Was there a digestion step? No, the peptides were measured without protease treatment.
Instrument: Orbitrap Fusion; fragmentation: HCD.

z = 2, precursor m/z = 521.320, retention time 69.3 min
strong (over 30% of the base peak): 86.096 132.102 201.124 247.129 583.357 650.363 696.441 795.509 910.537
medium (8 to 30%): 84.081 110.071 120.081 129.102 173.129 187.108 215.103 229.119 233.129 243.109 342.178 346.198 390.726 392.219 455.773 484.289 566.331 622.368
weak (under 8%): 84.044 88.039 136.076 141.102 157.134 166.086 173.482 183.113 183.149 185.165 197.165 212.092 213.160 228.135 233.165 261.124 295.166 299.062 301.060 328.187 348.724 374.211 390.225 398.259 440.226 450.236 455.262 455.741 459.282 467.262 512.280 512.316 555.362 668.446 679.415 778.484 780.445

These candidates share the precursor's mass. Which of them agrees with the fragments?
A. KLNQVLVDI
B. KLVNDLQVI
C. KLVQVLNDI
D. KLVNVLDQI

A, that is, KLNQVLVDI. Number of matched b and y ions: 12 for A, 3 for B, 6 for C and 3 for D.

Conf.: firm, 99%
Peak annotations: immonium L/I at 86.10, b7 at 795.51, y2 at 247.13, b8 at 910.54, b6 at 696.44, y1 at 132.10, b5 at 583.36, immonium K-NH3 at 84.08, internal-VD at 215.10, y3 at 346.20, internal-NQ at 243.11, b4 at 484.29, b8^2+ at 455.77, internal-NQV at 342.18, y2-H2O at 229.12, internal-VD-CO at 187.11, b5-NH3 at 566.33, b7^2+ at 398.26, internal-VL-CO at 185.17, internal-VL at 213.16, b6-NH3 at 679.42, internal-LNQV at 455.26, a5 at 555.36, b4-NH3 at 467.26, y4 at 459.28, immonium Q-NH3 at 84.04, b6^2+ at 348.72, immonium D at 88.04, y3-H2O at 328.19, a6 at 668.45, precursor-H2O^2+ at 512.32, b7-NH3 at 778.48, internal-LN at 228.14